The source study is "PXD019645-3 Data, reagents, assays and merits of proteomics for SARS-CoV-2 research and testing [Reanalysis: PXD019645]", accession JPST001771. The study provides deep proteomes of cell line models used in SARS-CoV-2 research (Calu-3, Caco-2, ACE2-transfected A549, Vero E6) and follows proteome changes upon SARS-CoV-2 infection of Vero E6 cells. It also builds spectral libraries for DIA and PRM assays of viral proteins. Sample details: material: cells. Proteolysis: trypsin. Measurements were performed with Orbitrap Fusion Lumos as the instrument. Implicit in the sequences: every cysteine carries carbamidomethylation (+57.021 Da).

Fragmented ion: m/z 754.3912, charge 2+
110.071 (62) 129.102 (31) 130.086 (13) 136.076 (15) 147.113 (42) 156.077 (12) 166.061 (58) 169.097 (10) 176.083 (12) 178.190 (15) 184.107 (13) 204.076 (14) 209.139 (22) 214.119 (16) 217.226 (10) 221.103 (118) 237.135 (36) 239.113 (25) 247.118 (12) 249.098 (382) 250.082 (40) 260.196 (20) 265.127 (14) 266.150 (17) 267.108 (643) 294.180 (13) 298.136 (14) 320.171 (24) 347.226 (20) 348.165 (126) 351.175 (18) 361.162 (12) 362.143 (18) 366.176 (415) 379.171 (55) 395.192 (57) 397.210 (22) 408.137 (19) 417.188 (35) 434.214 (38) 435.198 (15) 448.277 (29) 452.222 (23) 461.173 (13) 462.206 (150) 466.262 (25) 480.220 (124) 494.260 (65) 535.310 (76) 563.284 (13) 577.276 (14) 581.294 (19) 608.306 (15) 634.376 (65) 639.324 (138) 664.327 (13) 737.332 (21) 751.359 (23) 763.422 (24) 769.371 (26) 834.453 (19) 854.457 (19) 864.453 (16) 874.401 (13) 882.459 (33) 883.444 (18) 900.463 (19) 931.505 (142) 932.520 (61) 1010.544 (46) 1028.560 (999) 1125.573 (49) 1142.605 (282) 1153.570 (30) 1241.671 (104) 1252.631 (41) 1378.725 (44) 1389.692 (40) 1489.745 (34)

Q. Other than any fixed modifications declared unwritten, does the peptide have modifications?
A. Negative.

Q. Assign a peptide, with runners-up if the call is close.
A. EHVNPPAEVSTSLK, 99%

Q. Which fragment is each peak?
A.
147.113: y1
260.196: y2
347.226: y3
448.277: y4
535.310: y5
634.376: y6
763.422: y7
834.453: y8
931.505: y9
466.262: y9 2+
1028.560: y10
1142.605: y11
1241.671: y12
1378.725: y13
267.108: b2
366.176: b3
480.220: b4
577.276: b5
874.401: b8
129.102: y1-H2O
130.086: y1-NH3
1010.544: y10-H2O
1125.573: y11-NH3
563.284: y11-NH3 2+
249.098: b2-H2O
348.165: b3-H2O
462.206: b4-H2O
239.113: a2
452.222: a4
169.097: int PA
209.139: int HV-CO
214.119: int VN
237.135: int HV
266.150: int PPA
351.175: int HVN
395.192: int PPAE
397.210: int PAEV
494.260: int PPAEV
581.294: int PPAEVS
110.071: immonium H

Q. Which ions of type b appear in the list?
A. b2, b3, b4, b5 and b8.

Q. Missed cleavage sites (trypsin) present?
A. It has none.

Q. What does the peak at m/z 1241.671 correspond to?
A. That's y12 at m/z 1241.671, in other words the last 12 residues (VNPPAEVSTSLK), charge 1+.